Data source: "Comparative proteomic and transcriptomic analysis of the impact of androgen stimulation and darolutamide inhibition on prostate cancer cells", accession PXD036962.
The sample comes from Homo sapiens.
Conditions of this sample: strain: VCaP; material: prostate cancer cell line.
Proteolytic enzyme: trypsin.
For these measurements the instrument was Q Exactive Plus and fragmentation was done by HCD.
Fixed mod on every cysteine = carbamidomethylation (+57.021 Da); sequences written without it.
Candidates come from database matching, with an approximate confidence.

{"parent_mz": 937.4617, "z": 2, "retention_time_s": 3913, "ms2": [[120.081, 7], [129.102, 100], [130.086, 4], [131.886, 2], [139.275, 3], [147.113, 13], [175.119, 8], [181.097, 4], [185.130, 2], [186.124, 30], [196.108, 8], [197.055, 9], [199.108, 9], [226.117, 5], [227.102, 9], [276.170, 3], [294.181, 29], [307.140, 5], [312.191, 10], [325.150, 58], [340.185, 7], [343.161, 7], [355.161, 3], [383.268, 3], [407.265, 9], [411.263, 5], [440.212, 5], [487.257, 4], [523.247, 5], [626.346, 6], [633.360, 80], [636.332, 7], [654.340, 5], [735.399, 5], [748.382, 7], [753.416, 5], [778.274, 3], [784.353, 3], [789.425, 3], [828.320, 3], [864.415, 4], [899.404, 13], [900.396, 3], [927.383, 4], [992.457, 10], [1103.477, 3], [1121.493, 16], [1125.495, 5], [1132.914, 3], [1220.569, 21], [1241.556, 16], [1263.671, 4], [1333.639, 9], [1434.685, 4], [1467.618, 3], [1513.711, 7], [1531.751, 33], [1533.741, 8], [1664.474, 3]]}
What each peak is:
ion	m/z
y1+ +K	147.113
y2+ +F	294.181
y3+ +L	407.265
y5+ +PE	633.360
y6+ +D	748.382
y8+ +ED	992.457
y9+ +E	1121.493
y10+ +V	1220.569
y11+ +I	1333.639
y12+ +T	1434.685
y13+ +P	1531.751
b3+ +(+27.99)-EGK	343.161
b4+ +P	440.212
b6+ +TI	654.340
b7+ +V	753.416
b11+	1241.556
b15++	864.415
y1-H2O+	129.102
y1-NH3+	130.086
y2-H2O+	276.170
y9-H2O+	1103.477
b2-H2O+	197.055
b3-H2O+	325.150
b5-H2O+	523.247
b6-H2O+	636.332
b7-H2O+	735.399
a6+	626.346
int PT-H2O	181.097
int GK	186.124
int PT	199.108
int PE	227.102
int PTI	312.191
int PEL	340.185
int PELF	487.257
immonium F	120.081
What it could be:
- (+27.99)-EGKPTIVEEDDPELFK: more likely than not, 80%